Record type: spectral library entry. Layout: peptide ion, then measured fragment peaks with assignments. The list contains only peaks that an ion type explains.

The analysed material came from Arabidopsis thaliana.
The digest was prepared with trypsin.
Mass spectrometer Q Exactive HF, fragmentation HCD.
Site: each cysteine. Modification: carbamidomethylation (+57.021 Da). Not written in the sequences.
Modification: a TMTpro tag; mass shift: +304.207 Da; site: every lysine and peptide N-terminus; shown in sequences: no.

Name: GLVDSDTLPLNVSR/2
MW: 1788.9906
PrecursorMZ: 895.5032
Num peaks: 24
175.119 25 y1
262.151 7 y2
305.214 12 tag ion
325.187 19 int PLN
362.236 26 b1
424.255 10 int PLNV
447.325 13 a2
458.236 9 y4-NH3
475.263 7 y4
475.320 29 b2
574.389 19 b3
668.373 17 y6-NH3
685.399 33 y6
689.415 30 b4
798.482 13 y7
891.474 25 b6
899.530 100 y8
974.510 8 b7-H2O
992.522 18 b7
1087.594 7 b8-H2O
1101.589 87 y10
1105.606 21 b8
1216.617 21 y11
1315.685 14 y12
Reliability: very strong